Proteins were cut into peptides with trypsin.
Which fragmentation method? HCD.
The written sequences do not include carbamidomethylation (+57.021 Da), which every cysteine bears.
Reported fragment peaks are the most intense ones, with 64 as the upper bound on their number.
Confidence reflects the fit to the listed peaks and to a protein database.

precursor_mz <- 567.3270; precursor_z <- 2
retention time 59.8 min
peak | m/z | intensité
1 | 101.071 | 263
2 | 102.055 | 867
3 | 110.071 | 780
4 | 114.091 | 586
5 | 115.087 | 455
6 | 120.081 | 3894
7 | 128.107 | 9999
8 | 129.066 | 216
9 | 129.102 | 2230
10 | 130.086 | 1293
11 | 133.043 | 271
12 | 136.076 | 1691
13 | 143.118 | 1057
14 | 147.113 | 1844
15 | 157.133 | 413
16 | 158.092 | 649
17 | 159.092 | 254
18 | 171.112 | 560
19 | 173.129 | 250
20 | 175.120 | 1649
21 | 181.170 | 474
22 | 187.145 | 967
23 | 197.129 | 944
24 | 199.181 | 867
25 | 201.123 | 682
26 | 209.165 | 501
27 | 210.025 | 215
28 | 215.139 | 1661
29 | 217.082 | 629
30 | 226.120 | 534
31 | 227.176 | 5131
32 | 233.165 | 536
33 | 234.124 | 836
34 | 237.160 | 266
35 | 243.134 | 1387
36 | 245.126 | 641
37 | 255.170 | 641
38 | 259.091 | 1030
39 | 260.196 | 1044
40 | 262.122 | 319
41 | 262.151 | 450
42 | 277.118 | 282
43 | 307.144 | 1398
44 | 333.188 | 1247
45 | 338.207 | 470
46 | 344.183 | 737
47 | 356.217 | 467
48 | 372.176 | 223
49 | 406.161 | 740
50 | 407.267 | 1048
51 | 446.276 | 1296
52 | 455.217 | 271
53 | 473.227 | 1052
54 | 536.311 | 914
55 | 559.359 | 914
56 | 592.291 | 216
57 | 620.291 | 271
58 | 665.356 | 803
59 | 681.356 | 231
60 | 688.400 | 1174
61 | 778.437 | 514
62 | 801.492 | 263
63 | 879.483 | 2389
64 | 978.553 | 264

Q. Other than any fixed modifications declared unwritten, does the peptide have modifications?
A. Yes. Modification list: acetylation on the N-terminus.

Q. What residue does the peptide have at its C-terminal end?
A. That is lysine (K).

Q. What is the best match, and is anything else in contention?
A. (ac)-LVTLEEFLK
Match confidence: 0.99

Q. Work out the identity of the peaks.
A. 147.11 y1; 260.20 y2; 407.27 y3; 536.31 y4; 665.36 y5; 778.44 y6; 879.48 y7; 978.55 y8; 255.17 b2; 356.22 b3; 129.10 y1-H2O; 130.09 y1-NH3; 237.16 b2-H2O; 338.21 b3-H2O; 128.11 a1; 227.18 a2; 173.13 int. VT-CO; 187.15 int. TL-CO; 197.13 int. TL-H2O; 201.12 int. VT; 215.14 int. TL; 243.13 int. LE; 259.09 int. EE; 277.12 int. EF; 344.18 int. TLE; 372.18 int. LEE; 406.16 int. EEF; 473.23 int. TLEE; 102.06 imm E; 120.08 imm F

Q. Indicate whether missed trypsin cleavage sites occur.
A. No missed cleavages.

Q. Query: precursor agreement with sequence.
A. From the calculated m/z, 567.3263, an error of +1.3 ppm follows.

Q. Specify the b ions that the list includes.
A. b2 and b3.

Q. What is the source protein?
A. Nucleobindin-2 (NUCB2, P80303), residues 312 to 320.